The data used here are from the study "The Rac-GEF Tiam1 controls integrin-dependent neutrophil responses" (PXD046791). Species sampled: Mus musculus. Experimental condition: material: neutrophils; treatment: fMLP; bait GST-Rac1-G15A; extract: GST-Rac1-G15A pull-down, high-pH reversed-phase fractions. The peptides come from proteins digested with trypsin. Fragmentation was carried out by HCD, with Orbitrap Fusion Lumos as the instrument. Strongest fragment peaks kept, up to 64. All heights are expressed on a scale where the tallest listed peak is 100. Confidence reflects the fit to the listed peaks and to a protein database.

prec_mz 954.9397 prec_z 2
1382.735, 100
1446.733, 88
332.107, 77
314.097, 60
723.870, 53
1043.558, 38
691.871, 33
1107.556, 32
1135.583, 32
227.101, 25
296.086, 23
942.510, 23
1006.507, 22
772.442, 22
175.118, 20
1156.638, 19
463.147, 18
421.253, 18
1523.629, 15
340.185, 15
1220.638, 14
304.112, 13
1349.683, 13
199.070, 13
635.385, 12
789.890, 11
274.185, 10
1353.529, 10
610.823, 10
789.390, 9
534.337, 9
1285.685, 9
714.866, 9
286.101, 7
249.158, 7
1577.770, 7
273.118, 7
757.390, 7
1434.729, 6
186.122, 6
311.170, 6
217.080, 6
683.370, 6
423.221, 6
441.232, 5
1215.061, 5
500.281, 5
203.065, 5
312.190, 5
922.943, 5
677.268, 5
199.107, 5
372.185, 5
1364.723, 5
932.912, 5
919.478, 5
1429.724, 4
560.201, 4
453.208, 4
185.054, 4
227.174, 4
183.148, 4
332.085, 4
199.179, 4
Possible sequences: {"(fo)-SSEMPELTSM(ox)HTLFVR": 0.75, "SS(fo)EMPELTSM(ox)HTLFVR": 0.10, "S(fo)SEMPELTSM(ox)HTLFVR": 0.05}
Same sequence; the site is what is uncertain.
Protein: Myeloperoxidase (Mpo, P11247)
Position in protein: 380-395
Species: Mus musculus
Observed mass: 1907.865 Da
Fragment ions (first sequence):
y1+: 175.12
y2+: 274.19
y3+: 421.25
y4+: 534.34
y5+: 635.39
y6+: 772.44
y7+: 919.48
y8+: 1006.51
y9+: 1107.56
y10+: 1220.64
y10++: 610.82
y11+: 1349.68
y12+: 1446.73
y12++: 723.87
y13+: 1577.77
y13++: 789.39
b2+: 203.07
b3+: 332.11
b4+: 463.15
b5+: 560.20
y8-CH4SO+: 942.51
y9-CH4SO+: 1043.56
y10-CH4SO+: 1156.64
y11-CH4SO+: 1285.69
y12-CH4SO+: 1382.74
y12-CH4SO++: 691.87
y12-H2O++: 714.87
y13-CH4SO++: 757.39
b2-H2O+: 185.05
b3-H2O+: 314.10
a3+: 304.11
precursor-CH4SO++: 922.94
int SE-H2O: 199.07
int PE-CO: 199.11
int SE: 217.08
int PE: 227.10
int PEL: 340.19
int PELT: 441.23
y13++ iso1: 789.89